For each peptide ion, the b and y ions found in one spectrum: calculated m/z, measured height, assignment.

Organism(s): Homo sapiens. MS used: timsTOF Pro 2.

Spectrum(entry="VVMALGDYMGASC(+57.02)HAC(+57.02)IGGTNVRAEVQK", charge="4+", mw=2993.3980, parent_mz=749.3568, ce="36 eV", peaks=[(330.185, 55, "b3"), (401.222, 47, "b4"), (472.270, 73, "y8(2+)"), (514.306, 40, "b5"), (571.327, 51, "b6"), (579.815, 100, "y11(2+)"), (686.354, 49, "b7"), (751.891, 77, "y14(2+)"), (820.420, 47, "y15(2+)"), (849.417, 56, "b8"), (900.436, 72, "y16(2+)"), (943.952, 58, "y17(2+)"), (979.470, 48, "y18(2+)"), (980.458, 55, "b9"), (1007.981, 65, "y19(2+)"), (1044.580, 62, "y9"), (1073.501, 75, "y20(2+)"), (1155.033, 67, "y21(2+)"), (1158.623, 43, "y11"), (1212.546, 65, "y22(2+)"), (1241.057, 41, "y23(2+)"), (1271.707, 36, "y12"), (1333.118, 43, "y25(2+)")])

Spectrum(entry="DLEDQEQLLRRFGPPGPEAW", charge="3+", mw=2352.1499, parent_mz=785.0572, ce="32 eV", peaks=[(205.097, 52, "y1"), (229.118, 35, "b2"), (276.134, 46, "y2"), (473.188, 38, "b4"), (502.230, 38, "y4"), (601.246, 37, "b5"), (635.328, 38, "y11(2+)"), (656.304, 19, "y6"), (691.870, 36, "y12(2+)"), (730.289, 17, "b6"), (753.357, 30, "y7"), (772.397, 58, "b12(2+)"), (800.908, 55, "b13(2+)"), (810.378, 33, "y8"), (812.441, 39, "y14(2+)"), (849.434, 39, "b14(2+)"), (876.963, 37, "y15(2+)"), (897.960, 47, "b15(2+)"), (926.471, 55, "b16(2+)"), (940.992, 35, "y16(2+)"), (971.432, 33, "b8"), (998.505, 29, "y17(2+)"), (1039.519, 27, "b18(2+)"), (1063.027, 100, "y18(2+)"), (1075.037, 66, "b19(2+)"), (1084.516, 21, "b9")])

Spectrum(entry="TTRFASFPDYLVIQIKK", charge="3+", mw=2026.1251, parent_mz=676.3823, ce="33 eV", peaks=[(275.208, 9, "y2"), (364.755, 41, "y6(2+)"), (388.292, 31, "y3"), (421.297, 58, "y7(2+)"), (454.735, 42, "b8(2+)"), (502.829, 33, "y8(2+)"), (512.248, 36, "b9(2+)"), (516.350, 31, "y4"), (577.309, 23, "b5"), (593.780, 96, "b10(2+)"), (608.869, 78, "y10(2+)"), (629.434, 31, "y5"), (650.322, 23, "b11(2+)"), (664.341, 25, "b6"), (682.403, 30, "y11(2+)"), (699.856, 24, "b12(2+)"), (728.503, 21, "y6"), (811.410, 100, "b7"), (820.428, 8, "b14(2+)"), (841.587, 31, "y7"), (876.970, 35, "b15(2+)"), (963.546, 29, "y16(2+)"), (1004.650, 21, "y8"), (1023.489, 33, "b9"), (1119.677, 29, "y9"), (1186.553, 36, "b10"), (1216.730, 10, "y10"), (1299.637, 12, "b11")])

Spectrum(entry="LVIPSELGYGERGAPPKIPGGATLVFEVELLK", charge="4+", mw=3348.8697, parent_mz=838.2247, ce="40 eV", peaks=[(213.160, 39, "b2"), (326.244, 50, "b3"), (373.281, 36, "y3"), (423.297, 36, "b4"), (488.789, 37, "y8(2+)"), (502.324, 25, "y4"), (601.392, 30, "y5"), (721.886, 26, "b14(2+)"), (730.435, 46, "y6"), (736.922, 100, "y14(2+)"), (793.464, 26, "y15(2+)"), (877.503, 59, "y7"), (882.986, 18, "b17(2+)"), (954.564, 21, "y18(2+)"), (972.540, 12, "b9"), (976.571, 28, "y8"), (1089.655, 4, "y9"), (1131.118, 22, "b23(2+)"), (1187.660, 25, "b24(2+)"), (1190.703, 25, "y10"), (1261.740, 13, "y11"), (1318.762, 20, "y12"), (1375.250, 36, "b27(2+)"), (1375.783, 13, "y13"), (1442.764, 8, "b14"), (1464.297, 29, "y28(2+)"), (1472.836, 24, "y14")])

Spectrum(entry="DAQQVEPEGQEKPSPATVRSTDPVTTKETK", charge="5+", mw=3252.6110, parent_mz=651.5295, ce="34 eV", peaks=[(248.160, 66, "y2"), (315.130, 58, "b3"), (354.200, 100, "y6(2+)"), (377.203, 72, "y3"), (443.188, 72, "b4"), (452.261, 54, "y8(2+)"), (560.298, 42, "y10(2+)"), (606.346, 48, "y5"), (707.393, 75, "y6"), (806.462, 44, "y7"), (817.441, 50, "y15(2+)"), (865.968, 25, "y16(2+)"), (903.515, 45, "y8"), (909.484, 5, "y17(2+)"), (958.010, 73, "y18(2+)"), (1118.546, 86, "b21(2+)"), (1211.517, 43, "b11")])